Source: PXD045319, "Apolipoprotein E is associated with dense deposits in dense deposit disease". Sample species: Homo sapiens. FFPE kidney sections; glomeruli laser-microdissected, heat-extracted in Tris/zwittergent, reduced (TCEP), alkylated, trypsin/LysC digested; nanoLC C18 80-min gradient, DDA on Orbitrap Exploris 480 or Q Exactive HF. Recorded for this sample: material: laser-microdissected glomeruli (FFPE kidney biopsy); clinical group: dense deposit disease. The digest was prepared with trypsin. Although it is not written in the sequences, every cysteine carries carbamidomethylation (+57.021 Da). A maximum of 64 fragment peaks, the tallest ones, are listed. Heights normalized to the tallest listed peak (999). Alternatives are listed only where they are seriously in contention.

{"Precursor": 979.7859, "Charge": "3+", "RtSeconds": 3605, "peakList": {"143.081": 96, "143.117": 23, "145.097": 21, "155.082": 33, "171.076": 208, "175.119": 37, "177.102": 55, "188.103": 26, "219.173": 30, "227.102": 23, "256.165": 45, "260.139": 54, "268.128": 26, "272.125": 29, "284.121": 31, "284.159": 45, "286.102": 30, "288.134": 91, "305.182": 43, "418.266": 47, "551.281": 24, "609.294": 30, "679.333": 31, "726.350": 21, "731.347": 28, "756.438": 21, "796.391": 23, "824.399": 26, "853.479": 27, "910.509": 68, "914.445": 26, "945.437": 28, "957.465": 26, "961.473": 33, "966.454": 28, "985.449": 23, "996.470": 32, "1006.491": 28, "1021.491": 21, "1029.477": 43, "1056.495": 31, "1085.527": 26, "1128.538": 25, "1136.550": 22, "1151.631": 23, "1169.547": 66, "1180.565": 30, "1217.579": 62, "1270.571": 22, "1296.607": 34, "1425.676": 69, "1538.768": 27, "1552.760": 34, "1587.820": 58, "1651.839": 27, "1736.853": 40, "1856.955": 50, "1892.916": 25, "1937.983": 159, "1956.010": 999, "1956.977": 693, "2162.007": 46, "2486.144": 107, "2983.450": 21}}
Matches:
1) TWYPEVPK(+14.02)CEWETPEGCEQVLTGK | speculative
2) TWYPEVPKCEWE(+14.02)TPEGCEQVLTGK | speculative
Positional isomers that this scan does not fully resolve.
Precursor neutral mass: 2936.336 Da
Matched peaks (first sequence): 288.134 b2, 1217.579 y11, 260.139 a2, 418.266 y4, 2162.007 y18, 305.182 y3, 609.294 y11^2